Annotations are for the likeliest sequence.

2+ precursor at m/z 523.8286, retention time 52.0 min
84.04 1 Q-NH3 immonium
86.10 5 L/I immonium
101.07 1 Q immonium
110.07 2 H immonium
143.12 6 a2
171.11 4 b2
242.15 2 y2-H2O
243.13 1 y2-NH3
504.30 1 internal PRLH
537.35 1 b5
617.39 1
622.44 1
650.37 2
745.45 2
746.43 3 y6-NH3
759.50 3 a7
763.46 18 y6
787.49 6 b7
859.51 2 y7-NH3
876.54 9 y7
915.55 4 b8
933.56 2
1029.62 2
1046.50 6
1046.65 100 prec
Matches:
1. AVLPRLHQL | 99%
Modifications: none
Formula: C48H83N15O11
Error: +2.9 ppm
Bond coverage: 5 of 8
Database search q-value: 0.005

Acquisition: The sample material stems from Homo sapiens. Enzyme field: none; sample not digested. Acquisition instrument: Orbitrap Fusion.